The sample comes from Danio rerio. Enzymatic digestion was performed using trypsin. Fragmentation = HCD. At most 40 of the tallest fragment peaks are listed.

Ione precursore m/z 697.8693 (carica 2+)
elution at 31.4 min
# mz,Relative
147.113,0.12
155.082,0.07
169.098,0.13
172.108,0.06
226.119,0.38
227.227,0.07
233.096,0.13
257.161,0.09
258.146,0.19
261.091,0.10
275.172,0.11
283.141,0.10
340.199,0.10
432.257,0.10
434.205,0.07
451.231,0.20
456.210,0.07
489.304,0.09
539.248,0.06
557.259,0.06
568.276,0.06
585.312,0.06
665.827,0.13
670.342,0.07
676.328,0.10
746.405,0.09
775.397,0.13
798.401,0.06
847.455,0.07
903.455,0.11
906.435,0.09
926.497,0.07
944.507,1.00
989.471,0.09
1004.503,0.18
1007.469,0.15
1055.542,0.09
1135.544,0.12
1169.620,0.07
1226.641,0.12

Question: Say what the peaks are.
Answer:
* 147.113 = y1
* 155.082 = int(GP)
* 169.098 = b2
* 226.119 = b3
* 257.161 = y2-H2O
* 258.146 = y2-NH3
* 275.172 = y2
* 283.141 = int(GPQ)
* 434.205 = b5-NH3
* 451.231 = b5
* 456.210 = int(PTGAE)
* 489.304 = y4
* 557.259 = int(PTGAET)
* 585.312 = y11²⁺
* 746.405 = y7
* 847.455 = y8
* 906.435 = b10
* 926.497 = y9-H2O
* 944.507 = y9
* 989.471 = b11-H2O
* 1055.542 = y10-NH3
* 1169.620 = y11
* 1226.641 = y12

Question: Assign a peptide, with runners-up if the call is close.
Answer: PAGPQPTGAETIQK
How sure: 0.99

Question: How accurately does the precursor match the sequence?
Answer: m/z calculated: 697.8673. Resulting error: +2.8 ppm.

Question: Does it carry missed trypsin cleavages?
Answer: It has none.